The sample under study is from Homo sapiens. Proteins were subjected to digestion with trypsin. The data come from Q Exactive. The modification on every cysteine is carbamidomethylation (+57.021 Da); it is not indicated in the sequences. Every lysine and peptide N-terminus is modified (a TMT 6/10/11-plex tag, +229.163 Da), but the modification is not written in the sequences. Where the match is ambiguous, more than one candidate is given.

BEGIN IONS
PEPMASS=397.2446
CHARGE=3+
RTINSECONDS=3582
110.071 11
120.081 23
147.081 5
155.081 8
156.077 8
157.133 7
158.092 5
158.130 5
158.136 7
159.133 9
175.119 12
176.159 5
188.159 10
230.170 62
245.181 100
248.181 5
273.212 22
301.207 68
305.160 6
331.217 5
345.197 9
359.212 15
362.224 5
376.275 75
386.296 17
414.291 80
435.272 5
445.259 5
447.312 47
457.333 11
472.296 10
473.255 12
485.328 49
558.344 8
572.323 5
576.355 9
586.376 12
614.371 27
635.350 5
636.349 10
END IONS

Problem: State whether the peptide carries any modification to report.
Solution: Negative.

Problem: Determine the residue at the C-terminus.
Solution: Lysine (K)

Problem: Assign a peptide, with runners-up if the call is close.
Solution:
1) ALAEEAK - secure, 99%

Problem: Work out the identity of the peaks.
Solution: 230.170 = tag ion, 273.212 = a1, 301.207 = b1, 376.275 = y1, 386.296 = a2, 414.291 = b2, 445.259 = y6²⁺, 447.312 = y2, 457.333 = a3, 485.328 = b3, 558.344 = y3-H2O, 576.355 = y3, 586.376 = a4, 614.371 = b4

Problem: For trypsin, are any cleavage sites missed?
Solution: Missed sites: 0.

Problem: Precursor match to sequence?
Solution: We calculate m/z 397.2446, so the error is 0.0 ppm.